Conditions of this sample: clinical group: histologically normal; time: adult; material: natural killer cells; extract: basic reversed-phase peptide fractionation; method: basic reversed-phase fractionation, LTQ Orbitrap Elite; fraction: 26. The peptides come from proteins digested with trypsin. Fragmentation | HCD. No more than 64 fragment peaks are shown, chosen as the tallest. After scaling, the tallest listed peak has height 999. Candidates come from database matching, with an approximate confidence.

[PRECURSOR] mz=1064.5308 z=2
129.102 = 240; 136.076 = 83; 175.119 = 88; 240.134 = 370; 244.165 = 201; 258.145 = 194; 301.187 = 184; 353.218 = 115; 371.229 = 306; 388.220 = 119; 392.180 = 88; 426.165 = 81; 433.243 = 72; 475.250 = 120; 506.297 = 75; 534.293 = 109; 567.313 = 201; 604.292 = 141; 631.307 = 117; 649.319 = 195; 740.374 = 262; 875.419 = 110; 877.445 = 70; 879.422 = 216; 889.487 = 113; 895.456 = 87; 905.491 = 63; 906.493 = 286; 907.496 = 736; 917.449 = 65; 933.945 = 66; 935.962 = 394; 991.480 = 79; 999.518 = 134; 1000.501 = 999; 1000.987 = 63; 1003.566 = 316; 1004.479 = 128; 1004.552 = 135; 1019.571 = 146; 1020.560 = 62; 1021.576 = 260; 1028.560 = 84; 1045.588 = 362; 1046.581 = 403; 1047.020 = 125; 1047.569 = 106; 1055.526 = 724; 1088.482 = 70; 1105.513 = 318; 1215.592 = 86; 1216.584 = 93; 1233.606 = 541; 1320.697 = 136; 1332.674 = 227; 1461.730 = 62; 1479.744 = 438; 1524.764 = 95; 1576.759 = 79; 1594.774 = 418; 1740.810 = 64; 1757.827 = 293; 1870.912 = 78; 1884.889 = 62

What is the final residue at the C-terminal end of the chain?
Lysine, written K.

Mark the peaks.
y1-H2O 129.102, Imm-Y 136.076, b2-H2O 240.134, y2 244.165, b2 258.145, y3 301.187, b3-H2O 353.218, b3 371.229, y4 388.220, LYD internal 392.180, YDF internal 426.165, y5 475.250, a4 506.297, b4 534.293, y6 604.292, b5-H2O 631.307, b5 649.319, y13++ 740.374, y8 875.419, b7-H2O 877.445, y15++ 879.422, b7 895.456, b16-H2O++ 933.945, y16++ 935.962, b17++ 991.480, parent-H2O++ 1055.526, y10-NH3 1088.482, y10 1105.513, y11-H2O 1215.592, y11-NH3 1216.584, y11 1233.606, y12 1332.674, y13-H2O 1461.730, y13 1479.744, b12 1524.764, y14-H2O 1576.759, y14 1594.774, y15 1757.827, y16 1870.912, b16 1884.889

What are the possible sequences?
#1 EKLYDFVKTERDESSGPK (99%)

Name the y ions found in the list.
y2, y3, y4, y5, y6, y8, y10, y11, y12, y13, y14, y15 and y16.

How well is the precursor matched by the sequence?
With a calculated m/z of 1064.5315, the error comes to -0.6 ppm.

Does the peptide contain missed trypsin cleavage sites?
3: after K2, K8 and R11.